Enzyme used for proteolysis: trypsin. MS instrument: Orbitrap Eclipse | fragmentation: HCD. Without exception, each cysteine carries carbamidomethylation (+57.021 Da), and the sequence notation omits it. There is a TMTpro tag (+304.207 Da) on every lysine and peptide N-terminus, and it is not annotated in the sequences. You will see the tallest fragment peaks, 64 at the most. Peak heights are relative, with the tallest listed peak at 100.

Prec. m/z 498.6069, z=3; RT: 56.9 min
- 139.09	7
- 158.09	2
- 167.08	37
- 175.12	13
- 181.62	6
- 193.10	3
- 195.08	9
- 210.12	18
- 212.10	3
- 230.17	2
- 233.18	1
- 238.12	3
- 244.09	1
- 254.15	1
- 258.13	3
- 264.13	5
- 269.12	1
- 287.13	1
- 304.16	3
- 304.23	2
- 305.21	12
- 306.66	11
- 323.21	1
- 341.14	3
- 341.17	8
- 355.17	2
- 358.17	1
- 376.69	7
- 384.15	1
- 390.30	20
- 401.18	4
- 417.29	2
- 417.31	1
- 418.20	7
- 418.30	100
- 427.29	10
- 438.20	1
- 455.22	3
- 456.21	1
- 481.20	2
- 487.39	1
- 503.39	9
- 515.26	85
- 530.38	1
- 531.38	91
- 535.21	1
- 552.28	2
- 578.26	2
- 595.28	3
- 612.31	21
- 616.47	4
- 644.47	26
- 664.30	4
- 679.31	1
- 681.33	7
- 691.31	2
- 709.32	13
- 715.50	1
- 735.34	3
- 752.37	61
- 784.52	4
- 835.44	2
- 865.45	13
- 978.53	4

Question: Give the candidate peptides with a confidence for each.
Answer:
  LLLAS(+79.97)PPNER (firm, 99%)

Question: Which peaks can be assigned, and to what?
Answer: 175.12: y1 +R | 304.16: y2 +E | 418.20: y3 +N | 515.26: y4 +P | 258.13: y4++ | 612.31: y5 +P | 306.66: y5++ | 418.30: b1 +L | 531.38: b2 +L | 644.47: b3 +L | 715.50: b4 +A | 158.09: y1-NH3 | 287.13: y2-NH3 | 401.18: y3-NH3 | 595.28: y5-NH3 | 681.33: y6-H3PO4 | 341.17: y6-H3PO4++ | 752.37: y7-H3PO4 | 376.69: y7-H3PO4++ | 865.45: y8-H3PO4 | 978.53: y9-H3PO4 | 784.52: b5-H3PO4 | 390.30: a1 | 503.39: a2 | 616.47: a3 | 212.10: internal-PN | 244.09: internal-NE | 341.14: internal-PNE | 438.20: internal-PPNE | 305.21: cleaved tag

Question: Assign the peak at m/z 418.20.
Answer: That's y3 at m/z 418.20, in other words the last 3 residues (NER), charge 1+.